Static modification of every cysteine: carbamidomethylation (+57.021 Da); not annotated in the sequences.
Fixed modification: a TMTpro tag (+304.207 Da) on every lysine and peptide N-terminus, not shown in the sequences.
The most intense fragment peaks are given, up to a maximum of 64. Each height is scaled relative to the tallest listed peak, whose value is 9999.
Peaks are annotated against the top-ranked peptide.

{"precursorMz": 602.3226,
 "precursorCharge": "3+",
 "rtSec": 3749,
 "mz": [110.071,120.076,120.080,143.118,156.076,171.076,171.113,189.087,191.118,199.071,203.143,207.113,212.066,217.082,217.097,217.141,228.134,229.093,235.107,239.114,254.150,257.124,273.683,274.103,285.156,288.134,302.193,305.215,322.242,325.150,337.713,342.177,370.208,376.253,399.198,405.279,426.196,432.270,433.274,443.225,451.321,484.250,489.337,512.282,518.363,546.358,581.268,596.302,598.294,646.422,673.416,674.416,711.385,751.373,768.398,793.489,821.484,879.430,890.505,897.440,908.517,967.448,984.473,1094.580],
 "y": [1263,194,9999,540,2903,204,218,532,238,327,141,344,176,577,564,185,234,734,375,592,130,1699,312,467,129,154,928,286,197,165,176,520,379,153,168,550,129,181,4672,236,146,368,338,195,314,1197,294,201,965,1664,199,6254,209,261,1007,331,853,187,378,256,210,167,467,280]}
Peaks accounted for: 156.076 is y1 | 257.124 is y2 | 370.208 is y3 | 484.250 is y4 | 598.294 is y5 | 711.385 is y6 | 768.398 is y7 | 897.440 is y8 | 984.473 is y9 | 433.274 is b1 | 546.358 is b2 | 674.416 is b4 | 821.484 is b5 | 908.517 is b6 | 1094.580 is b8 | 239.114 is y2-H2O | 581.268 is y5-NH3 | 751.373 is y7-NH3 | 879.430 is y8-H2O | 967.448 is y9-NH3 | 890.505 is b6-H2O | 405.279 is a1 | 518.363 is a2 | 646.422 is a4 | 793.489 is a5 | 143.118 is int(IG-CO) | 171.113 is int(IG) | 189.087 is int(SE-CO) | 199.071 is int(SE-H2O) | 207.113 is int(FS-CO) | 217.082 is int(SE) | 217.097 is int(FS-H2O) | 228.134 is int(IN) | 229.093 is int(NN) | 235.107 is int(FS) | 274.103 is int(SEG) | 285.156 is int(GIN) | 342.177 is int(INN) | 399.198 is int(GINN) | 443.225 is int(NNLT) | 110.071 is imm H | 120.080 is imm F | 305.215 is tag ion
Likeliest peptide: QIGAFSEGINNLTH 0.99
Mods: only the fixed ones
Chemical formula: C73[13C]7H126N20[15N]2O25
Precursor error: +1.1 ppm
Share of listed intensity explained: 90%
Bonds covered: 12 of 13
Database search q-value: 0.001
Protein match: Liprin-beta-1 (PPFIBP1, Q86W92)
Taxon: Homo sapiens
Precursor neutral mass: 1803.946 Da
Stretches of unproven order: G3-A4

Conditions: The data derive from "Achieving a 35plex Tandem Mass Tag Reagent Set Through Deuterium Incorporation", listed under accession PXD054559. Source species: Homo sapiens. Recorded for this sample: material: cells. Peptides were generated by digestion with trypsin. Fragment ions were generated by HCD.